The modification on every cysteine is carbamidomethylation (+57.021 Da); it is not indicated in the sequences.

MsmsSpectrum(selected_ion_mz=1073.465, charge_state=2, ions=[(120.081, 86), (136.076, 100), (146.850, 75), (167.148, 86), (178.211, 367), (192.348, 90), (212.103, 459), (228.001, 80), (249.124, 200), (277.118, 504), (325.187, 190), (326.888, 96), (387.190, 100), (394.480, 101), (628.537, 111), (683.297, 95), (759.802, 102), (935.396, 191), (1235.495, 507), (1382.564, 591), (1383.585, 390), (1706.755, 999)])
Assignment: FEYPNIFGDKDGDEDQEK
ID confidence: 0.60
Neutral mass: 2144.915 Da
Peak identities: 1706.755 = y15; 1382.564 = y12; 1235.495 = y11; 277.118 = b2; 212.103 = internal PN; 249.124 = a2; 935.396 = y16^2+; 325.187 = internal PNI; 387.190 = y3-17; 136.076 = imm. Y; 683.297 = b12-18^2+; 120.081 = imm. F

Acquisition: The study's record names Spodoptera frugiperda and Trichoplusia ni. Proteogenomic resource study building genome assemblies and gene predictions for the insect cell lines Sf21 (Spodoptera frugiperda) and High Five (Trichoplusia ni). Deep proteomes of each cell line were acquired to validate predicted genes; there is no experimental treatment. Conditions of this sample: strain: High Five; material: cells; extract: tryptic peptides, high pH reversed-phase prefractionated; method: MaxQuant Andromeda peak list, HCD FTMS. Digestion enzyme: trypsin. The peak lists were processed by MaxQuant, which moves fragments of known charge to their 1+ m/z.